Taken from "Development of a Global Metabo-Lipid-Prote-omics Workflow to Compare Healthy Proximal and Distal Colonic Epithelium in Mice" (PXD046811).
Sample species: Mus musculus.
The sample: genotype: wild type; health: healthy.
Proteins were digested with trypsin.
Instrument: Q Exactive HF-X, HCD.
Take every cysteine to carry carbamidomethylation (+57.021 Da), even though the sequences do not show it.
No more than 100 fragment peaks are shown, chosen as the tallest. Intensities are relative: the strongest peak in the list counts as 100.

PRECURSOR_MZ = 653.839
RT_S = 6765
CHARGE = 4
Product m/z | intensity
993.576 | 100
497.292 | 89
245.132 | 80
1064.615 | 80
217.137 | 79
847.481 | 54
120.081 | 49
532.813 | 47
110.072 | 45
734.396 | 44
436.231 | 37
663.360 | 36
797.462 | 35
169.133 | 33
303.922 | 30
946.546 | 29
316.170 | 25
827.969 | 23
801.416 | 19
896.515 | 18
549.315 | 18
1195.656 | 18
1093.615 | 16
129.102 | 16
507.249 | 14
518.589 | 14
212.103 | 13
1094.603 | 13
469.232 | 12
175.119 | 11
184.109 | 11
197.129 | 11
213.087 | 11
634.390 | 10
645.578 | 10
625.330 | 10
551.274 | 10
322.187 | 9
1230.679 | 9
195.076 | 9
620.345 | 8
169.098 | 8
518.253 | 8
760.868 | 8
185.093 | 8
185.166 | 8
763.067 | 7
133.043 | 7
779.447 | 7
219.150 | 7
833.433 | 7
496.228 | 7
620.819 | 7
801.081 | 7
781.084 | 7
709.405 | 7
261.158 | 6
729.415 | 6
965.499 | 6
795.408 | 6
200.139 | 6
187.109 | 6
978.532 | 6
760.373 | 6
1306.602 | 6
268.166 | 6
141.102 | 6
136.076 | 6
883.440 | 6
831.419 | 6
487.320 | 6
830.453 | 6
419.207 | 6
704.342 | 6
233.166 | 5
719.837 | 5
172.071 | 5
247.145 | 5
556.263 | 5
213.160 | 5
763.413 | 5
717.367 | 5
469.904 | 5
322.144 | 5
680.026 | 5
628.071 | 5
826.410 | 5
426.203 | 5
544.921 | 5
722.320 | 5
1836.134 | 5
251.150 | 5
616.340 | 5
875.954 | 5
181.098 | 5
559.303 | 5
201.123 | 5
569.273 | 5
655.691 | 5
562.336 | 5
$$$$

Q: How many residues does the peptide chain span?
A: Residues: 22.

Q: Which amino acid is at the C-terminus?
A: That is arginine (R).

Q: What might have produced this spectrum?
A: NPDVEKDCPTIIHFVLANINFR
Match probability: 99%

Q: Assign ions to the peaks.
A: imm H 110.072, imm F 120.081, imm C(cam) 133.043, y(1) 175.119, a(2) 184.109, b(2)-NH3 195.076, b(2) 212.103, y(2) 322.187, y(3)-NH3 419.207, b(4) 426.203, y(3) 436.231, b(13)³⁺ 507.249, y(4) 549.315, b(14)³⁺ 556.263, internal PTIIH 562.336, y(21)⁴⁺ 625.330, y(5) 663.360, internal PTIIHF 709.405, y(6)-NH3 717.367, y(6) 734.396, b(13)²⁺ 760.373, b(13)²⁺ iso1 760.868, y(13)²⁺ 779.447, y(20)³⁺ 801.081, y(20)³⁺ iso1 801.416, y(14)²⁺ 827.969, y(7)-NH3 830.453, y(21)³⁺ 833.433, y(7) 847.481, b(15)²⁺ 883.440, y(8) 946.546, y(16)²⁺ 965.499, y(9) 1093.615, y(10) 1230.679